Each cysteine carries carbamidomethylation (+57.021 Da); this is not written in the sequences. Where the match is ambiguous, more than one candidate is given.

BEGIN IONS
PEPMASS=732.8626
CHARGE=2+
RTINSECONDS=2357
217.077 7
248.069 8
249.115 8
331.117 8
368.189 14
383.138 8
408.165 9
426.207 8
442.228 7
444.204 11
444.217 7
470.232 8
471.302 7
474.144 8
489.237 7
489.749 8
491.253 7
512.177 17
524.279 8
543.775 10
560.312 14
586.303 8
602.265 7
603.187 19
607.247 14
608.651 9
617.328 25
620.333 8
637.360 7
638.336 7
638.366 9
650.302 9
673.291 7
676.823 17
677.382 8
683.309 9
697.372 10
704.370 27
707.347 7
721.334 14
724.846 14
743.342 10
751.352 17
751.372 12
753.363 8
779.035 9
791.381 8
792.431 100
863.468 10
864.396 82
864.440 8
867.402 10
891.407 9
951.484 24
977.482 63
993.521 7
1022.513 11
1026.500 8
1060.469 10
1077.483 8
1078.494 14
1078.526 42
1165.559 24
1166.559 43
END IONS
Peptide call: LWSTLCSGLGQSR (near certain, 99%)
Elemental formula: C62H101N19O20S; Precursor mass error: -5.8 ppm; Matched intensity: 30%; Bond coverage: 7 of 12; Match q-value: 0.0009; From protein: Ciliary rootlet coiled-coil protein 2 (Crocc2, F6XLV1); Protein positions: 1326-1338; Organism: Mus musculus
Labelled peaks: {"560.312": "y5", "617.328": "y6", "704.370": "y7", "864.396": "y8", "977.482": "y9", "489.237": "y9++", "1078.526": "y10", "1165.559": "y11", "470.232": "b4-H2O"}

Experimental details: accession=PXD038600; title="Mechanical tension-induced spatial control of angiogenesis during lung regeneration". Taxon: Mus musculus. Proteins were cut into peptides with trypsin. Mass spectrometer used: Q Exactive HF.